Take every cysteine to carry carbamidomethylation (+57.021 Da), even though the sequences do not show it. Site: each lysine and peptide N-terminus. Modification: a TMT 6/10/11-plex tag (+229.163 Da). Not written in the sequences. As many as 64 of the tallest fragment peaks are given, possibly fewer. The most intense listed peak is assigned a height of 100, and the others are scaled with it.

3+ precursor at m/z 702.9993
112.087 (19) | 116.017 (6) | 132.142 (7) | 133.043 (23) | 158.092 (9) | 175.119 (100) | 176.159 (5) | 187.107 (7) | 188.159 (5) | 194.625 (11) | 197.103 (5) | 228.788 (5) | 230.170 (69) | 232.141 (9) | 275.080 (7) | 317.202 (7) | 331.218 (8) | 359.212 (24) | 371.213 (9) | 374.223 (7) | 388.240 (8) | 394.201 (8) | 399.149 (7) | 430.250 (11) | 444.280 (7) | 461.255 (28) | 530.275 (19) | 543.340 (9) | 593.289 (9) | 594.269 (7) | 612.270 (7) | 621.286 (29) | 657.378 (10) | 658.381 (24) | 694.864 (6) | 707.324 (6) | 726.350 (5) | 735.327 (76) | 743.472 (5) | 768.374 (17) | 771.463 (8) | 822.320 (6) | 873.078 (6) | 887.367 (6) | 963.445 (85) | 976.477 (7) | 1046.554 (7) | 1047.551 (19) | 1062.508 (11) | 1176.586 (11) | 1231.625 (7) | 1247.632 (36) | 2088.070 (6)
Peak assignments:
112.087 imm R-NH3
133.043 imm C(cam)
158.092 y1-NH3
175.119 y1
194.625 y3++
230.170 tag ion
275.080 int(CN)
317.202 b1
331.218 y2
371.213 y3-NH3
374.223 b2
388.240 y3
399.149 int(PEGD)
461.255 b3
593.289 a4
612.270 int(PEGDGR)
621.286 b4
735.327 b5
768.374 y7-H2O
963.445 b7
1062.508 b8
Top candidate: SGSCNIDVVCPEGDGRR (99%)
Molecular formula: C80[13C]4H140N27[15N]O31S2; Monoisotopic mass: 2105.9785 Da; Precursor error: -1.2 ppm; Share of listed intensity explained: 64%; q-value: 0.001; Source protein: Protease 1 (P15636); Residues: 208-224; Termini: one end was not made by the enzyme; Residues the ladder does not order: I6-D7, V9-D14

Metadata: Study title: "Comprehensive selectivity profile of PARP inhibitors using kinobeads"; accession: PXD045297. The biological material was derived from Homo sapiens. Sample details: material: lysate mix of HEK293, K-562, HepG2 cells and placenta; method: kinobeads pull-down, TMT labelled. Cleaved with trypsin.